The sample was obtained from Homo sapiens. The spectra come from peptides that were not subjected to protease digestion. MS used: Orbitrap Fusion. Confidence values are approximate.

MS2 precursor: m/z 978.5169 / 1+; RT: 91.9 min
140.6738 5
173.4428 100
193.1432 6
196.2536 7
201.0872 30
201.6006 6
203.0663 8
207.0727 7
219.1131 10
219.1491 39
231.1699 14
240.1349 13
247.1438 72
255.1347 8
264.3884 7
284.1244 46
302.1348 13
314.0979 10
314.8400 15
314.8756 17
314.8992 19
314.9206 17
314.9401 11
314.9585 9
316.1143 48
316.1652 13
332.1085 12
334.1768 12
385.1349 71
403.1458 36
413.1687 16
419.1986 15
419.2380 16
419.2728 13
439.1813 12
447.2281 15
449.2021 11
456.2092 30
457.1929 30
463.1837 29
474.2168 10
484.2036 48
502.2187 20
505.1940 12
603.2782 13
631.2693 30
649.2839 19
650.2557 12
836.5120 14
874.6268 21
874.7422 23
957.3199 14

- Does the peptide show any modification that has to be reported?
  No, there is none to report.

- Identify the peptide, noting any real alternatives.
  1) AEDSVFVIV (confident, 99%)

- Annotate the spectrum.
    385.13 b4-H2O
  484.20 b5-H2O
  316.11 b3
  284.12 int(DSV-H2O)
  403.15 b4
  201.09 b2
  631.27 b6-H2O
  502.22 b5
  649.28 b6
  231.17 y2
  302.13 int(DSV)
  316.17 int(SVF-H2O)
  332.11 int(EDS)
  334.18 int(SVF)
  449.20 int(DSVF)
  474.22 a5
  314.10 int(EDS-H2O)

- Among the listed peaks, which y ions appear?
  y2.